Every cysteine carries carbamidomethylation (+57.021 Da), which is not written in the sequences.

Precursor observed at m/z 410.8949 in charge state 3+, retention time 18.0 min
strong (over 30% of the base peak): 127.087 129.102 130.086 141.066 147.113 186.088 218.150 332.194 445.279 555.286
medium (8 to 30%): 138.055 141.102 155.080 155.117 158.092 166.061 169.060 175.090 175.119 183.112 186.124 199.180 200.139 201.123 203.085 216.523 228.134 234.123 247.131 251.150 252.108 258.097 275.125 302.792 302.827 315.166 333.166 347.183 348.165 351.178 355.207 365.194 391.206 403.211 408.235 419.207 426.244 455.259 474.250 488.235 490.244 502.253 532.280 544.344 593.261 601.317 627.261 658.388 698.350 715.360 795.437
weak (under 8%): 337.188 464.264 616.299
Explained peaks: 129.102 y1-H2O+; 130.086 y1-NH3+; 147.113 y1+; 158.092 a2+; 169.060 b2-NH3+; 186.088 b2+; 200.139 y2-H2O+; 201.123 y2-NH3+; 218.150 y2+; 315.166 y3-NH3+; 332.194 y3+; 351.178 int HNV; 365.194 int NIH; 419.207 b4-NH3+; 445.279 y4+; 464.264 int HNVL; 488.235 int HHNV; 502.253 int NIHH; 544.344 y5+; 555.286 b5-H2O+; 658.388 y6+; 795.437 y7+
Leading candidate: ANIHHNVLNAK
Confidence in the match: 0.99
PTMs: none
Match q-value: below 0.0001
From protein: Protein translocase subunit SecA (secA, B4F102)
Protein positions: 472-482

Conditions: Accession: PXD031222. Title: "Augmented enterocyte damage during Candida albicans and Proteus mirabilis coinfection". The study's record names Candida albicans and Proteus mirabilis HI4320. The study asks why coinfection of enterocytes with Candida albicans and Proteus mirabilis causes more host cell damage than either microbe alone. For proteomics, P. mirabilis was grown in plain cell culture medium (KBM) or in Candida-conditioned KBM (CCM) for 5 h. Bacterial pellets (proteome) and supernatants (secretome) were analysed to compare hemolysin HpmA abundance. Sample conditions: strain: HI4320; medium: KBM cell culture medium; treatment: none (unconditioned medium); time: 5 h. The protease here was trypsin. Spectra were acquired on Q Exactive HF.